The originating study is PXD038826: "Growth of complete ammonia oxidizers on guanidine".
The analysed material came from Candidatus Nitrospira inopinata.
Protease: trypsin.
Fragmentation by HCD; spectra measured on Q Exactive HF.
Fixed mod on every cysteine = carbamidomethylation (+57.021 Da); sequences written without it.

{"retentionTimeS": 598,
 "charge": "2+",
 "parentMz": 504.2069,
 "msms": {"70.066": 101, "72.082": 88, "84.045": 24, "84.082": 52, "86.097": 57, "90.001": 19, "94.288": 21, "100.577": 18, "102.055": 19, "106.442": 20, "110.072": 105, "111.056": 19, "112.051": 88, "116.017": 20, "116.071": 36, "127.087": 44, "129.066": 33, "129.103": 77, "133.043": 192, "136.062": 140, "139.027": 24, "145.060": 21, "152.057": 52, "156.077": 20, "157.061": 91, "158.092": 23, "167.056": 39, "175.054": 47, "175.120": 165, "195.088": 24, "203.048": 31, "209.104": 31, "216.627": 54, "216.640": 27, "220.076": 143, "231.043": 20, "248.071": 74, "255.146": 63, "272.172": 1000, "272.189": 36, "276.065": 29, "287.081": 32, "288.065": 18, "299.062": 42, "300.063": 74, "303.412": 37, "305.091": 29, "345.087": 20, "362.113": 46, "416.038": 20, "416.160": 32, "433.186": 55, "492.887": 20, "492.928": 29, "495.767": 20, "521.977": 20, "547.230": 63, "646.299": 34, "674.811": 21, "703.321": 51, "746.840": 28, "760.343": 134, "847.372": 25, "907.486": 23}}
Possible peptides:
- CSGGVCDPR 99%
Molecular formula: C37H62N14O15S2
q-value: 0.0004
From protein: Uncharacterized protein (NITINOP_1423, A0A0S4KTD3)
Measured neutral mass: 1006.399 Da
Order taken from the database: C6-D7
Annotated peaks: imm P (70.066); imm V (72.082); a_1 (133.043); int SG (145.060); y_1-17 (158.092); y_1 (175.120); a_2 (220.076); b_2 (248.071); y_2-17 (255.146); y_2 (272.172); int CD (276.065); b_3-18 (287.081); b_3 (305.091); b_4 (362.113); y_4 (547.230); y_5 (646.299); y_6 (703.321); y_7 (760.343); y_8 (847.372)